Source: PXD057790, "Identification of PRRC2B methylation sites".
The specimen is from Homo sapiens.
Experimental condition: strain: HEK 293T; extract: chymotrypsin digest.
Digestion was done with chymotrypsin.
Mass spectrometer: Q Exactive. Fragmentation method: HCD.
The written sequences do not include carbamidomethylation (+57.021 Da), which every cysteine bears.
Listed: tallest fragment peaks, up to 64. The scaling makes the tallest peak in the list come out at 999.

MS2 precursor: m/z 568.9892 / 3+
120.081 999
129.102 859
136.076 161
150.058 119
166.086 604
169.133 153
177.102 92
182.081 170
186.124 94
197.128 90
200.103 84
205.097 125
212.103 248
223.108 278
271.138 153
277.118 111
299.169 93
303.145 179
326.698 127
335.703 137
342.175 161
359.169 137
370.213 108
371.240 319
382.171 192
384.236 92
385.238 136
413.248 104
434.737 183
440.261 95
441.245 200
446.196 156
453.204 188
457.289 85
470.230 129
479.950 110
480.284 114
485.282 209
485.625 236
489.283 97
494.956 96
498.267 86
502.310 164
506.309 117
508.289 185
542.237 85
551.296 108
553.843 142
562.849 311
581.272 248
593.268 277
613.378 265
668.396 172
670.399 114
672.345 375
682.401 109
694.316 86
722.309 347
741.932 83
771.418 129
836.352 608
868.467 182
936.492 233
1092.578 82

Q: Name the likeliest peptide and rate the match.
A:
1) RINTKGVGGKLPNFGF	0.99

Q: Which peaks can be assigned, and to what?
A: y1 (166.086), y2 (223.108), y5 (581.272), y9 (936.492), y11 (1092.578), y13+++ (441.245), b3 (384.236), b4 (485.282), b5 (613.378), b6 (670.399), b6++ (335.703), b7++ (385.238), b10++ (506.309), b11++ (562.849), b13++ (668.396), b14++ (741.932), y2-H2O (205.097), b6-H2O++ (326.698), b11-H2O++ (553.843), a4 (457.289), int(GVGG) (271.138), immonium F (120.081)
Likely also present: RSDSFENPVLQQHF/3 at m/z 568.61, with y2 (303.145), b3 (359.169), b4 (446.196), b5 (593.268), y5 (672.345), b6 (722.309), y6 (771.418), b7 (836.352), y7 (868.467)